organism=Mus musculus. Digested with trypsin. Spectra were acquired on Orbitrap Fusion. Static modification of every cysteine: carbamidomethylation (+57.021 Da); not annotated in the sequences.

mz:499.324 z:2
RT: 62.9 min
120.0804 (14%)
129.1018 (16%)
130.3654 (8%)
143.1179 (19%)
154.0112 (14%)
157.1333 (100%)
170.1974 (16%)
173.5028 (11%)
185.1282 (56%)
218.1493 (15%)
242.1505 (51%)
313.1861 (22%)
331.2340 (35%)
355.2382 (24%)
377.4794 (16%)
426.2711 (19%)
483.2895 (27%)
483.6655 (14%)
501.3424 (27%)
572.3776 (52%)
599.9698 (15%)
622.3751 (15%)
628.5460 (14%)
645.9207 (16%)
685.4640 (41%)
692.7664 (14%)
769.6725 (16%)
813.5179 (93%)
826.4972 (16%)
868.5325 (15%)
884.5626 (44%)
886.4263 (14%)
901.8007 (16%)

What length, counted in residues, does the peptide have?
Number of residues: 11.

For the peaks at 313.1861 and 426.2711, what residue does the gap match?
The gap equals 113.0850 and corresponds to leucine or isoleucine (L/I), which has a residue mass of 113.0841.

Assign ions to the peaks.
| m/z | ion |
|---|---|
| 129.1018 | y1-H2O+ |
| 157.1333 | a2+ |
| 185.1282 | b2+ |
| 218.1493 | y2+ |
| 242.1505 | b3+ |
| 313.1861 | b4+ |
| 331.2340 | y3+ |
| 426.2711 | b5+ |
| 501.3424 | y5+ |
| 572.3776 | y6+ |
| 685.4640 | y7+ |
| 813.5179 | y9+ |
| 884.5626 | y10+ |

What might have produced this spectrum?
LAGALAGLIAK
Certainty: 0.99

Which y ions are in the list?
y2, y3, y5, y6, y7, y9 and y10.

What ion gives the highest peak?
At m/z 157.1333: a2+, corresponding to the first 2 residues (LA), charge 1+, minus CO.

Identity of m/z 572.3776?
m/z: 572.3776 | Ion: y6+ | Description: the last 6 residues (AGLIAK), charge 1+

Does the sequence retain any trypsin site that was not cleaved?
Count: 0.